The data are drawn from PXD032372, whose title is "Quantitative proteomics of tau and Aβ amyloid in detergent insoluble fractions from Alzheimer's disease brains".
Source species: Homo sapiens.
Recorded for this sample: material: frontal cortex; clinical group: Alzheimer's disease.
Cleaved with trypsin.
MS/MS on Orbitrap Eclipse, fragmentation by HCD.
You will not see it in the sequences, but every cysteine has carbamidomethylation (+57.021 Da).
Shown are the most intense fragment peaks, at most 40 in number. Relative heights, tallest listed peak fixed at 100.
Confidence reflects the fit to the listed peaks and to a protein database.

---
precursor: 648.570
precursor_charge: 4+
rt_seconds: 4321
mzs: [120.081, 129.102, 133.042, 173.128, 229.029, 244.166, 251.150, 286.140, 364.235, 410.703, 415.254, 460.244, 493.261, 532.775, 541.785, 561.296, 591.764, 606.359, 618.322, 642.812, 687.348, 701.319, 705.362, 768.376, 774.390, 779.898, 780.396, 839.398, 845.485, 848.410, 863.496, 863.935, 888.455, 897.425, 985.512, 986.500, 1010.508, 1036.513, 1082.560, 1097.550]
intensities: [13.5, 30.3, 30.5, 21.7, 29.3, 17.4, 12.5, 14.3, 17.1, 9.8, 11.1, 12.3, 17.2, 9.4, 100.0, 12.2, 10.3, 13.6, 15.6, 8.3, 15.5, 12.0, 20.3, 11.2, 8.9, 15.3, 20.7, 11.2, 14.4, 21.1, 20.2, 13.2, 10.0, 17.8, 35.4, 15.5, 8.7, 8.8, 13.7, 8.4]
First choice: ASLYHEFPGLDKLSPACSGTSTPR
Assignment confidence: highly likely
Other possibilities: none found
PTMs: only the fixed ones
Molecular formula: C113H175N31O37S
Theoretical neutral mass: 2590.2486 Da
Cleavages seen: 9 of 23
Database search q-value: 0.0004
Order not shown by the fragments: A1-H5, P8-S14, P15-A16, S21-R24
Peak annotations:
m/z 120.08: F immonium
m/z 133.04: C(cam) immonium
m/z 244.17: a3
m/z 286.14: internal GLD
m/z 460.24: y4
m/z 561.30: y5
m/z 618.32: y6
m/z 687.35: y7-H2O
m/z 701.32: b6
m/z 705.36: y7
m/z 779.90: b14(2+)
m/z 780.40: b14(2+) M+1
m/z 848.41: b7
m/z 863.94: b16(2+)
m/z 1010.51: y19(2+)
m/z 1097.55: b10-H2O
Another precursor seems to contribute: LHIIEVGTPPTGNQPFPK, 3+, precursor 649.02. Ions: b2 251.15, b3 364.24, b5 606.36, b8 863.50, y8 888.46, y9 985.51, y10 1082.56